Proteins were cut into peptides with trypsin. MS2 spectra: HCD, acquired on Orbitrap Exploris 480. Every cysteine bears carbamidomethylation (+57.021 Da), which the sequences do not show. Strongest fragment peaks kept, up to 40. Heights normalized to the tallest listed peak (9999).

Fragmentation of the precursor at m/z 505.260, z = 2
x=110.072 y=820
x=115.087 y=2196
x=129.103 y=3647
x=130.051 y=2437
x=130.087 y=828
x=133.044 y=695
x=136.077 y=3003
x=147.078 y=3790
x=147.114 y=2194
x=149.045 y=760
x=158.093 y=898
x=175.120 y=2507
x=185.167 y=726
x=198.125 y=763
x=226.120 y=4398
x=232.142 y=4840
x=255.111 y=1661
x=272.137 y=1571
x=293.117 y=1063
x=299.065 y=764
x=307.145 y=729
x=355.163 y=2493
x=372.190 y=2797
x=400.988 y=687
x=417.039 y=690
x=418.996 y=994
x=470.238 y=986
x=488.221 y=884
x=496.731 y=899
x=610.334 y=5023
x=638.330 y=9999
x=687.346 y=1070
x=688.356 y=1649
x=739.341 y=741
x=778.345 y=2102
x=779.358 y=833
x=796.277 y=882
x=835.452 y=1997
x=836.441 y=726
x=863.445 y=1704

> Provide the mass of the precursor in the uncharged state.
1008.505 Da. Working: subtract the proton mass 1.00728 from the m/z, then multiply by 2.

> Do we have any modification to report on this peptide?
Nope.

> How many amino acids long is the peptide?
It has 9 residues.

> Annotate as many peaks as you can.
147.078: y1; 372.190: y3; 272.137: b2; 470.238: b4; 638.330: b6; 863.445: b8; 130.051: y1-NH3; 355.163: y3-NH3; 255.111: b2-NH3; 610.334: a6; 835.452: a8

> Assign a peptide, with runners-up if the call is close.
DRPTPAPQQ
Confidence in the match: fairly high, 95%

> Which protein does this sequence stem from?
AD domain-containing protein (101742083, A0A8R1WEE5), residues 177 to 185.